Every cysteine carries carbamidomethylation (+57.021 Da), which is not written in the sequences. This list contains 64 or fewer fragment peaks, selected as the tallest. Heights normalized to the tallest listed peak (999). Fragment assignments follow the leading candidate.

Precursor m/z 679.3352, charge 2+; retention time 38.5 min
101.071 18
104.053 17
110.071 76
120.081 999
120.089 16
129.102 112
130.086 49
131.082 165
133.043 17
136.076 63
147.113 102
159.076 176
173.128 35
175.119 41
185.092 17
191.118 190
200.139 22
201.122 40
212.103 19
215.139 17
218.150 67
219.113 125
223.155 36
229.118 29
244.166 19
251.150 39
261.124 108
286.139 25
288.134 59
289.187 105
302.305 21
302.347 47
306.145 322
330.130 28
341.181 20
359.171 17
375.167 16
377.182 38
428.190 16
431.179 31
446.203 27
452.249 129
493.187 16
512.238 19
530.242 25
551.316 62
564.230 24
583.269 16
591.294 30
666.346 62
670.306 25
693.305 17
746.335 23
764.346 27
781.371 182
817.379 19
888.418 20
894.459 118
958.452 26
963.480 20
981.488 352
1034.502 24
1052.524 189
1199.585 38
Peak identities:
120.08	Imm-F
129.10	y1-H2O
130.09	y1-NH3
131.08	a2
136.08	Imm-Y
147.11	y1
159.08	b2
191.12	int(AF-CO)
200.14	y2-H2O
201.12	y2-NH3
218.15	y2
219.11	int(AF)
229.12	int(LD)
288.13	b3-H2O
289.19	y3
306.15	b3
330.13	int(DDV)
359.17	b4-H2O
377.18	b4
431.18	int(SLDD)
446.20	b5-H2O
452.25	y4
551.32	y5
591.29	y11-H2O 2+
666.35	y6
764.35	y7-NH3
781.37	y7
888.42	b9-H2O
894.46	y8
963.48	y9-H2O
981.49	y9
1052.52	y10
1199.59	y11
Matches:
- SAFASLDDVYAAK 0.99
Monoisotopic mass: 1356.6561 Da
Precursor mass error: -0.2 ppm
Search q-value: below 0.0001
Neutral mass: 1356.656 Da

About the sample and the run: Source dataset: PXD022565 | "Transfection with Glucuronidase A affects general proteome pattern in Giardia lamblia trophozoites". The sample material stems from Giardia duodenalis assemblage B. Sample details: strain: WBC6; material: trophozoites; genotype: wild type (untransfected); medium: modified TYI-S-33. Protein cleavage by trypsin. Setup: Q Exactive HF, HCD.